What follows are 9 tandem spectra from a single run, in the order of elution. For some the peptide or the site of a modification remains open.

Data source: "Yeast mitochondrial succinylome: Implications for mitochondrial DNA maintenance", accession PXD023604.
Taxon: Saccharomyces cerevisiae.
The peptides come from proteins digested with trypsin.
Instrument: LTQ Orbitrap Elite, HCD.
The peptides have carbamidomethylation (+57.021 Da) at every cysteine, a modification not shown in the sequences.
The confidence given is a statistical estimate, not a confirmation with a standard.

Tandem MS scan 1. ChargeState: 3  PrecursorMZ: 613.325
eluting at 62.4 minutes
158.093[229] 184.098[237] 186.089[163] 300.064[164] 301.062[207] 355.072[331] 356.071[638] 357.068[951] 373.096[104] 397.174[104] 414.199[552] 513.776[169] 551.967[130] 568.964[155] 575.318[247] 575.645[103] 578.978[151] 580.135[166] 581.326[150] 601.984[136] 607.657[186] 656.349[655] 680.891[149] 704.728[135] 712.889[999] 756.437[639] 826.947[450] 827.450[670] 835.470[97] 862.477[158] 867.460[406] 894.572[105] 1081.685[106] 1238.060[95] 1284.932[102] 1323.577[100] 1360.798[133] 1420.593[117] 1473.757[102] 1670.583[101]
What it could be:
1. NAK[+100.0160]LSIM[+15.9949]HAPSARPTK [fairly confident]
Modifications: succinylation on K3 and oxidation on M7 | Elemental formula: C78H132N24O25S | Calculated monoisotopic mass: 1836.9516 Da | Observed mass: 1836.953 Da
Peak labels: 158.093 [a2] | 186.089 [b2] | 397.174 [b3-NH3] | 414.199 [b3] | 607.657 [precursor-NH3³⁺] | 656.349 [y12²⁺] | 680.891 [y13-CH4SO²⁺] | 712.889 [y13²⁺] | 756.437 [y7] | 826.947 [y14²⁺] | 827.450 [y14²⁺ iso1] | 862.477 [y15²⁺]

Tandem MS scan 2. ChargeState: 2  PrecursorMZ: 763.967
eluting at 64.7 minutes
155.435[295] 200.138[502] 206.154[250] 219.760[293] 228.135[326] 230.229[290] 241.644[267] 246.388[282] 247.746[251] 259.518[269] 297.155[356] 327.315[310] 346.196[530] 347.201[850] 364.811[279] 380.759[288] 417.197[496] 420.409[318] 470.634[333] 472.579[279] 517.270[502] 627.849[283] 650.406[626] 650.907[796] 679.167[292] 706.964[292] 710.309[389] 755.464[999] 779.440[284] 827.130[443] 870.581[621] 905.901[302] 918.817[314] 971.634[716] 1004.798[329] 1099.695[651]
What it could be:
1. NLSLQTGTKPVLKK [fairly confident]
Modifications: none | Elemental formula: C68H123N19O20 | Calculated monoisotopic mass: 1525.9192 Da | Observed mass: 1525.919 Da
Peak labels: 200.138 [a2] | 228.135 [b2] | 297.155 [b3-H2O] | 650.406 [y12²⁺] | 650.907 [y12²⁺ iso1] | 755.464 [precursor-NH3²⁺] | 870.581 [y8] | 971.634 [y9] | 1099.695 [y10]

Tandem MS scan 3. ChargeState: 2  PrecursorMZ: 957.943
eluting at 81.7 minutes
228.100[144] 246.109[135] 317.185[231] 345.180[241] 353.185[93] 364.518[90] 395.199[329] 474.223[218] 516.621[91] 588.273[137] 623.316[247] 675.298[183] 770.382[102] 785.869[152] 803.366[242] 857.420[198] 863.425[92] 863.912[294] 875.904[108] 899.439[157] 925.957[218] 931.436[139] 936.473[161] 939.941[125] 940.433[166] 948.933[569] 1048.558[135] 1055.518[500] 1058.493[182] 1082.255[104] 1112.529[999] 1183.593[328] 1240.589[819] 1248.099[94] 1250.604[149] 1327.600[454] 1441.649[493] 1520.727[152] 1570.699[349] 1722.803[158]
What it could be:
1. STGVENSGAGPTSFK[+100.0160]TM[+15.9949]K [confident]
Modifications: succinylation on K15 and oxidation on M17 | Elemental formula: C79H127N21O32S | Calculated monoisotopic mass: 1913.8677 Da | Observed mass: 1913.871 Da
Peak labels: 228.100 [b3-H2O] | 246.109 [b3] | 317.185 [a4] | 345.180 [b4] | 395.199 [y3] | 474.223 [b5] | 588.273 [b6] | 623.316 [y4] | 675.298 [b7] | 770.382 [y5] | 785.869 [y14²⁺] | 803.366 [b9] | 857.420 [y6] | 863.912 [y16²⁺] | 875.904 [b17-H2O²⁺] | 940.433 [y7-H2O] | 948.933 [precursor-H2O²⁺] | 1055.518 [y8] | 1058.493 [b12] | 1112.529 [y9] | 1183.593 [y10] | 1240.589 [y11] | 1327.600 [y12] | 1441.649 [y13] | 1520.727 [b15] | 1570.699 [y14]

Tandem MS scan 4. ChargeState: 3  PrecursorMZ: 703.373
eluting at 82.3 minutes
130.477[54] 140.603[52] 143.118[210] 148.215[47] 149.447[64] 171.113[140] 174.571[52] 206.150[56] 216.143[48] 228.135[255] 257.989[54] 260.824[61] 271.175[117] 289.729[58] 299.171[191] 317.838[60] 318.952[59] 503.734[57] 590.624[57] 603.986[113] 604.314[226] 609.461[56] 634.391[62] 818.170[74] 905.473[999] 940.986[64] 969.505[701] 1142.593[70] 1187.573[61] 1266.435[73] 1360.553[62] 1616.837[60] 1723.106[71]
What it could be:
1. AVGAPIERPKSFSTEK[+100.0160]YK [doubtful]
2. AVGAPIERPK[+100.0160]SFSTEKYK [doubtful]
3. AVGAPIERPKSFSTEKYK[+100.0160] [doubtful]
Observed mass: 2107.097 Da
Peak labels under the best match: 143.118 [a2] | 171.113 [b2] | 228.135 [b3] | 271.175 [a4] | 299.171 [b4] | 905.473 [y14²⁺] | 940.986 [y15²⁺] | 969.505 [y16²⁺]

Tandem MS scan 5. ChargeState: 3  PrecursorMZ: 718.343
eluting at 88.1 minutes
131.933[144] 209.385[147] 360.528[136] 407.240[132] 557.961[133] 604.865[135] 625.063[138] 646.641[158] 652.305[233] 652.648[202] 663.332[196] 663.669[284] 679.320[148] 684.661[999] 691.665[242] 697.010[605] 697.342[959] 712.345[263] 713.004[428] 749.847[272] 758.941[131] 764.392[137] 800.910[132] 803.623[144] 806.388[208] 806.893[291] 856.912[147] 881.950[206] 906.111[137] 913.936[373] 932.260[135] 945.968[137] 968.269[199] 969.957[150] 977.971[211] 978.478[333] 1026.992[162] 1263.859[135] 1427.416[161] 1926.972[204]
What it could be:
1. TPQNTITM[+15.9949]FRPDK[+100.0160]NM[+15.9949]AR [fairly confident]
Modifications: oxidation on M8, succinylation on K13 and oxidation on M15 | Elemental formula: C89H145N27O31S2 | Calculated monoisotopic mass: 2152.0041 Da | Observed mass: 2152.007 Da
Peak labels: 684.661 [y16³⁺] | 697.010 [precursor-CH4SO³⁺] | 697.342 [precursor-CH4SO³⁺ iso1] | 712.345 [precursor-H2O³⁺] | 749.847 [y11²⁺] | 806.388 [y12²⁺] | 806.893 [y12²⁺ iso1] | 856.912 [y13²⁺] | 913.936 [y14²⁺] | 945.968 [y15-CH4SO²⁺] | 977.971 [y15²⁺] | 978.478 [y15²⁺ iso1]

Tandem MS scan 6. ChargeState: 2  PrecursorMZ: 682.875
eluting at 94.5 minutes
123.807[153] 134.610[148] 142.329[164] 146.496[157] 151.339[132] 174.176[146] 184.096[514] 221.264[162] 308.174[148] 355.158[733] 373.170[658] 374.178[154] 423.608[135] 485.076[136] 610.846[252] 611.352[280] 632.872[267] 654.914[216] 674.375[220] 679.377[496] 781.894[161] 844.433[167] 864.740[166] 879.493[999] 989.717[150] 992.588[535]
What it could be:
1. GSK[+100.0160]LSLGEAFKK [fairly confident]
Modifications: succinylation on K3 | Elemental formula: C61H101N15O20 | Calculated monoisotopic mass: 1363.7347 Da | Observed mass: 1363.735 Da
Peak labels: 355.158 [b3-H2O] | 373.170 [b3] | 610.846 [y10²⁺] | 611.352 [y10²⁺ iso1] | 679.377 [y6] | 879.493 [y8] | 992.588 [y9]

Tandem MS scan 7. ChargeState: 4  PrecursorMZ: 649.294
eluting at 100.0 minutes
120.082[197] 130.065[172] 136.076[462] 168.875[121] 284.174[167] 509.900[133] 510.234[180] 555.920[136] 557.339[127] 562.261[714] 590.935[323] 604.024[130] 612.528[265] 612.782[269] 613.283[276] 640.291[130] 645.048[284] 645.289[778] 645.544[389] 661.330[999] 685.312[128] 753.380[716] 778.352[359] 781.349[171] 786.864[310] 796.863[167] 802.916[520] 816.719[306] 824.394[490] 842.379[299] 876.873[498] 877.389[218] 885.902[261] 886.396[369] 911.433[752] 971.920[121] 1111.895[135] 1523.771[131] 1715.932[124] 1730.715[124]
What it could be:
1. FPQQNQTK[+100.0160]HCWQSYVDYHK [fairly confident]
Modifications: succinylation on K8 | Elemental formula: C116H160N32O35S | Calculated monoisotopic mass: 2593.1445 Da | Observed mass: 2593.147 Da
Peak labels: 120.082 [immonium F] | 136.076 [immonium Y] | 284.174 [y2] | 562.261 [y4] | 590.935 [b13³⁺] | 612.528 [y18⁴⁺] | 612.782 [y18⁴⁺ iso1] | 613.283 [y9²⁺] | 645.048 [precursor-NH3⁴⁺] | 645.289 [b14³⁺] | 661.330 [y5] | 685.312 [b10²⁺] | 778.352 [b11²⁺] | 824.394 [y6] | 842.379 [b12²⁺] | 876.873 [b13-H2O²⁺] | 877.389 [b13-NH3²⁺] | 885.902 [b13²⁺] | 886.396 [b13²⁺ iso1] | 911.433 [y7]

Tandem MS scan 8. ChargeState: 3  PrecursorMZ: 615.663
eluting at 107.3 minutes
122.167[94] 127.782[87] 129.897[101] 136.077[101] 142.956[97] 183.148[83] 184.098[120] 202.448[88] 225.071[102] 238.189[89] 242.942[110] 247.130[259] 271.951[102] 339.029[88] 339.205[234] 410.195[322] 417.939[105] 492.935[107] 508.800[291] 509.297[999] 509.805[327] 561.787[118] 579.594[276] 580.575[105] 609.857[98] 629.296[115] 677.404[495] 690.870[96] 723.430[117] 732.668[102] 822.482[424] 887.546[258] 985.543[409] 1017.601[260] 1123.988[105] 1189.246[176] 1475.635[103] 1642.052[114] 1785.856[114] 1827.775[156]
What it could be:
1. [+42.0106]-SSNAQVK[+100.0160]TPLPPAPAPK [tentative]
2. [+42.0106]-SSNAQVKTPLPPAPAPK[+100.0160] [doubtful]
Observed mass: 1843.967 Da
Peak labels under the best match: 339.205 [y7²⁺] | 629.296 [b6] | 677.404 [y7] | 887.546 [y9]

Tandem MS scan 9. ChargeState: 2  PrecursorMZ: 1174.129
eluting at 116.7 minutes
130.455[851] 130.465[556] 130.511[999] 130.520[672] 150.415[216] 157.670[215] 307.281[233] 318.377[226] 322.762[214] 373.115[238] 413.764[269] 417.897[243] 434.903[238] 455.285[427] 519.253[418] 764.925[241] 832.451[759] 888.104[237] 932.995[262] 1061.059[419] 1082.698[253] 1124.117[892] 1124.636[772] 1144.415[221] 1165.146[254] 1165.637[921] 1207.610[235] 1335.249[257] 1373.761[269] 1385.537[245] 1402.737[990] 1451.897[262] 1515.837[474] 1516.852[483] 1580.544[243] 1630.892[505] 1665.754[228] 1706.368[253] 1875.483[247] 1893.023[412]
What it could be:
1. ILK[+100.0160]YVDIGKNEGATLITGGER [fairly confident]
Modifications: succinylation on K3 | Elemental formula: C103H171N27O35 | Calculated monoisotopic mass: 2346.2431 Da | Observed mass: 2346.243 Da
Peak labels: 455.285 [b3] | 519.253 [y5] | 832.451 [b6] | 1061.059 [y19²⁺] | 1165.146 [precursor-H2O²⁺] | 1165.637 [precursor-NH3²⁺] | 1373.761 [b11] | 1402.737 [y14] | 1515.837 [y15] | 1516.852 [y15 iso1]